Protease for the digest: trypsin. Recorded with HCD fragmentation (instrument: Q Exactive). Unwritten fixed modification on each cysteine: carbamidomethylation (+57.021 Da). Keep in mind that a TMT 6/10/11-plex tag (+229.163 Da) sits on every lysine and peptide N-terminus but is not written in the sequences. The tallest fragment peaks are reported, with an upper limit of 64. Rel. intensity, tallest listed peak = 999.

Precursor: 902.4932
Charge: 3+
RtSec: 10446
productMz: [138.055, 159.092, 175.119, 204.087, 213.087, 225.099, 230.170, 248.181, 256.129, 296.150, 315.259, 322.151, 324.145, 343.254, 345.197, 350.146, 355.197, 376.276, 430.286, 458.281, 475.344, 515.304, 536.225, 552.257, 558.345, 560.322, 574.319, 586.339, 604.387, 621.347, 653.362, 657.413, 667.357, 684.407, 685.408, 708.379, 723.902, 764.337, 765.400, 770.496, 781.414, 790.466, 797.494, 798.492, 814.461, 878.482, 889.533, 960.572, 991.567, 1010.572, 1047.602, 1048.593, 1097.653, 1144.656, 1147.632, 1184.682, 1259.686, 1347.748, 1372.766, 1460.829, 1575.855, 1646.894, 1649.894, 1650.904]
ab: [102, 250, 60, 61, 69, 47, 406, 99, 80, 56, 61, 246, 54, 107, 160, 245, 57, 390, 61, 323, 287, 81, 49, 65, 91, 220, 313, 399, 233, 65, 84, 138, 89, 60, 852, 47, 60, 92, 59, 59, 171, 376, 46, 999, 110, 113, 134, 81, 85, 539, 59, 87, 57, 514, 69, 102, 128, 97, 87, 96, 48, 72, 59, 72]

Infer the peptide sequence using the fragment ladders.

The precursor at m/z 902.4932 with charge 3+ has a neutral mass of 2704.458 Da.

y-ion series, C-terminus onward, starting at 19.018 (water plus a proton):
y1 376.276: +357.258 = K(+229.16)
y2 475.344: +99.068 = V
y3 604.387: +129.043 = E
y4 790.466: +186.079 = W
y5 889.533: +99.067 = V
y6 960.572: +71.039 = A
y7 1047.602: +87.030 = S
y8 1144.656: +97.054 = P
y9 1259.686: +115.030 = D
y10 1372.766: +113.080 = L/I
Step from the final y ion to the whole peptide (MH+): 1332.70 = an unresolved gap

Here is the b series, read from the N-terminus and starting from a proton (1.007):
b1 343.254: +342.247 = L/I with the terminal +229.16
b2 458.281: +115.027 = D
b3 515.304: +57.023 = G
b4 586.339: +71.035 = A
b5 685.408: +99.069 = V
b6 798.492: +113.084 = L/I
b8 1010.572: +212.080 = a gap that may be D + P (this step gives no order)
b9 1147.632: +137.060 = H

Between the cleavages of b 1147.632 and y 1372.766, by the precursor mass: 186.07 = W

What the steps support is LDGAVL<gap 212.080>HWLDPSAVWEVK; they leave the rest open. Leu and Ile weigh the same, so both are written L.

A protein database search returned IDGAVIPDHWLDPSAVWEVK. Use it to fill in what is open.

The gap of 212.080 is PD, calculated 212.080.
Its calculated mass is 2704.463 Da, and the precursor gives 2704.458.

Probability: 0.99
Explained peaks: [(376.276, "y_1"), (475.344, "y_2"), (604.387, "y_3"), (790.466, "y_4"), (889.533, "y_5"), (960.572, "y_6"), (1047.602, "y_7"), (1144.656, "y_8"), (1259.686, "y_9"), (1372.766, "y_10"), (343.254, "b_1"), (458.281, "b_2"), (515.304, "b_3"), (586.339, "b_4"), (685.408, "b_5"), (798.492, "b_6"), (1010.572, "b_8"), (1147.632, "b_9"), (574.319, "b_9++"), (667.357, "b_10++"), (723.902, "b_11++"), (781.414, "b_12++"), (315.259, "a_1"), (430.286, "a_2"), (558.345, "a_4"), (657.413, "a_5"), (770.496, "a_6"), (213.087, "internal PD"), (256.129, "internal PSA"), (296.150, "internal HW-CO"), (324.145, "internal HW"), (350.146, "internal PDH"), (355.197, "internal PSAV"), (536.225, "internal PDHW"), (552.257, "internal DHWL"), (764.337, "internal PDHWLD"), (159.092, "W immonium"), (230.170, "tag ion")]
Apparently also in the isolation window: DLYSGLIGPLIVCR [z=2] - y_1 175.119, b_3 621.347, b_4 708.379, b_5 765.400, y_7 814.461, b_6 878.482, b_7 991.567, b_8 1048.593, y_10 1097.653, y_11 1184.682, y_12 1347.748, y_13 1460.829